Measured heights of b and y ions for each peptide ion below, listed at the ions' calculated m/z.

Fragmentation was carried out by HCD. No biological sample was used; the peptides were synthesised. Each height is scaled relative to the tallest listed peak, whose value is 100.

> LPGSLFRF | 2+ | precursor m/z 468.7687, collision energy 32
BEGIN PEAKS
166.086 -> 6 = y1
211.144 -> 4 = b2
322.187 -> 4 = y2
355.198 -> 2 = b4
412.227 -> 90 = y7^2
582.340 -> 9 = y4
669.372 -> 24 = y5
726.393 -> 100 = y6
823.446 -> 38 = y7
END PEAKS

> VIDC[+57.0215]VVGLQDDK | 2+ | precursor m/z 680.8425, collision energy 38
BEGIN PEAKS
147.113 -> 58 = y1
213.160 -> 35 = b2
262.140 -> 45 = y2
328.187 -> 19 = b3
377.167 -> 38 = y3
505.225 -> 34 = y4
618.309 -> 16 = y5
675.331 -> 100 = y6
774.399 -> 73 = y7
873.468 -> 22 = y8
1148.525 -> 34 = y10
END PEAKS

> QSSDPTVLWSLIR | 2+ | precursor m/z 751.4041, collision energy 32
BEGIN PEAKS
175.119 -> 8 = y1
216.098 -> 11 = b2
288.203 -> 4 = y2
303.130 -> 2 = b3
401.287 -> 4 = y3
418.157 -> 6 = b4
488.319 -> 17 = y4
542.829 -> 12 = y9^2
674.398 -> 35 = y5
715.326 -> 2 = b7
787.482 -> 54 = y6
886.551 -> 22 = y7
987.599 -> 13 = y8
1084.651 -> 100 = y9
1199.678 -> 10 = y10
1286.710 -> 20 = y11
1373.742 -> 6 = y12
END PEAKS